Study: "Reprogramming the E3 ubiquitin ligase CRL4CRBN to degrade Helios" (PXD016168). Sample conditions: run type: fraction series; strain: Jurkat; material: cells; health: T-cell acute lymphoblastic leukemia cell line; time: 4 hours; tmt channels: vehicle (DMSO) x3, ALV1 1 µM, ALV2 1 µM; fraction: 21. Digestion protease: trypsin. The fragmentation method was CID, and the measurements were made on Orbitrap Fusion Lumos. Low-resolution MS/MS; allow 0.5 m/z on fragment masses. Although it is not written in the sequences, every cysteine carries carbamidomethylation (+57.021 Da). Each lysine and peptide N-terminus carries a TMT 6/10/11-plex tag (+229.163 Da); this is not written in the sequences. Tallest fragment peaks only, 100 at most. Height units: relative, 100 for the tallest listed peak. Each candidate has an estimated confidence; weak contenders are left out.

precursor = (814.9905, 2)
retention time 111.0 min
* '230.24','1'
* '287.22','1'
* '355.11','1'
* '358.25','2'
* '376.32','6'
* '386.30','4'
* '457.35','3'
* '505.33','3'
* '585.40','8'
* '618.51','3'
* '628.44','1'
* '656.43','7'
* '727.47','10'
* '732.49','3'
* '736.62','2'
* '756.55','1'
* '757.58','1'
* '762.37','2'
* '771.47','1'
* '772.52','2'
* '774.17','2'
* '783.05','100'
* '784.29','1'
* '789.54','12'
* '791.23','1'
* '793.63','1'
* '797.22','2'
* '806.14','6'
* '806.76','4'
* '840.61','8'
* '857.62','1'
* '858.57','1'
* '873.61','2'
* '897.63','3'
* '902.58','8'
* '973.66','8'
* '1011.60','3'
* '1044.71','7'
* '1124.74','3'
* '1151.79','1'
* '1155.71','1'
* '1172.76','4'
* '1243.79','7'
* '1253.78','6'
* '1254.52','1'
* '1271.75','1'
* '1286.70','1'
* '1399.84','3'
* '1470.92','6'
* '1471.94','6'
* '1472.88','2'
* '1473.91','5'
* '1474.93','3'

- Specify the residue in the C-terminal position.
  Lysine, K.

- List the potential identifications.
  GVAQAALGNLEK, probability 0.99

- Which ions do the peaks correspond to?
  287.22	b1
376.32	y1
386.30	b2
457.35	b3
505.33	y2
585.40	b4
618.51	y3
656.43	b5
727.47	b6
732.49	y4
789.54	y5
806.14	parent-H2O 2+
840.61	b7
897.63	b8
902.58	y6
973.66	y7
1011.60	b9
1044.71	y8
1124.74	b10
1172.76	y9
1243.79	y10
1253.78	b11